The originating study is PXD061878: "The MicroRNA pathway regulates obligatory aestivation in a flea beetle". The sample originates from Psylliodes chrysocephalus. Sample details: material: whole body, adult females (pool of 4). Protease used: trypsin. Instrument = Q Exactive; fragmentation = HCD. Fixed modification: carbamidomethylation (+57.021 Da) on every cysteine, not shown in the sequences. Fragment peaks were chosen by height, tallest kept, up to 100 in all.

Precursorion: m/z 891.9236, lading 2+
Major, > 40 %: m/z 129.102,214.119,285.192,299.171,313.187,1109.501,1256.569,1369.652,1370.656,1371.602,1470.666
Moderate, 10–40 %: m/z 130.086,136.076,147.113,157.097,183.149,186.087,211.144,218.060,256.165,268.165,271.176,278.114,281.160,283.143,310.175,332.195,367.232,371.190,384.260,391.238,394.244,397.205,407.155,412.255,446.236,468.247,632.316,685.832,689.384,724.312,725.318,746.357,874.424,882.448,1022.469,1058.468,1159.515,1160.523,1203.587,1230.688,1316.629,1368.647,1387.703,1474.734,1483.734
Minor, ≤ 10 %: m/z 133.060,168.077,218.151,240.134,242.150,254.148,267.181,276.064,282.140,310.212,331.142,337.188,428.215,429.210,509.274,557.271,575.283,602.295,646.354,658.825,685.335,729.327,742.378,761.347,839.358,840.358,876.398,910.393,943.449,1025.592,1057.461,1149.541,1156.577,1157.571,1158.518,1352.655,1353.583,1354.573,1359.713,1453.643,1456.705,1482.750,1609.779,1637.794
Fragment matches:
147.11: y1
218.15: y2
332.20: y3
446.24: y4
632.32: y5
746.36: y6
1022.47: y8
1109.50: y9
1256.57: y10
1371.60: y11
1470.67: y12
157.10: b2
214.12: b3
313.19: b4
412.26: b5
130.09: y1-NH3
429.21: y4-NH3
729.33: y6-NH3
876.40: y7-NH3
1353.58: y11-H2O
1354.57: y11-NH3
1453.64: y12-NH3
394.24: b5-H2O
509.27: b6-H2O
129.10: a2
285.19: a4
384.26: a5
186.09: int NA
256.17: int VGV
371.19: int GVVD
Leading candidate: GVGVVDFSEFNWNNAK
Assignment confidence: very strong
PTMs: none
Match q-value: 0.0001
Taxon: Psylliodes chrysocephalus
Observed mass: 1781.833 Da
Residues the ladder does not order: G1-V2, E9-F10